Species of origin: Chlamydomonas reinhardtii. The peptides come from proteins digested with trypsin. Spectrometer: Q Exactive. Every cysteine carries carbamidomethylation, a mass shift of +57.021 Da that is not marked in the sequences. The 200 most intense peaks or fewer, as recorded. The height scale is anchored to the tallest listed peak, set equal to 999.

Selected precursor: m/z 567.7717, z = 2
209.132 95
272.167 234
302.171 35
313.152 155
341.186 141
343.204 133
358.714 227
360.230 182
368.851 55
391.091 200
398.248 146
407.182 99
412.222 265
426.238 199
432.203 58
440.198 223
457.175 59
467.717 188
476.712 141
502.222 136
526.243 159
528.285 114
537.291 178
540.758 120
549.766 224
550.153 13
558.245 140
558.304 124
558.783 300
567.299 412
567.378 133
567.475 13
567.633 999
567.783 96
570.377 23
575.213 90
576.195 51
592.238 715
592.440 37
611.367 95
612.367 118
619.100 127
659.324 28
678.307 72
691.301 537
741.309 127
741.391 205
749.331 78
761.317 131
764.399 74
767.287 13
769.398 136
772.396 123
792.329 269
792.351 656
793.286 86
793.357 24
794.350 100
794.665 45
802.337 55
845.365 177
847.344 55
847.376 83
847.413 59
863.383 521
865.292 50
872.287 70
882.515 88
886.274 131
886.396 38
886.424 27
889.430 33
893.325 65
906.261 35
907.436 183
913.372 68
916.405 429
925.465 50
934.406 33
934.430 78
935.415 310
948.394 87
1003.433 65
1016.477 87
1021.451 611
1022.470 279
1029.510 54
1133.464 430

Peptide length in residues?
Number of residues: 10.

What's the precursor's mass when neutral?
1133.529 Da. Working: subtract the proton mass 1.00728 from the m/z, then multiply by 2.

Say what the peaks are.
592.24 y4, 792.35 y6, 1021.45 y9, 691.30 y5, 863.38 b8, 916.41 y8-H2O, 272.17 y2, 426.24 b5-H2O, 467.72 y8^2, 845.37 b8-H2O, 502.22 y9-H2O^2, 343.20 b4, 575.21 y4-NH3, 934.43 y8, 1003.43 y9-H2O, 432.20 y3, 793.36 y6 13C

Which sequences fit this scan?
* ISAATVCCPR, 99%

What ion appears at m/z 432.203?
The peak at m/z 432.203 belongs to y3, i.e. the last 3 residues (CPR), charge 1+.

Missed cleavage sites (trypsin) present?
Missed cleavages: none.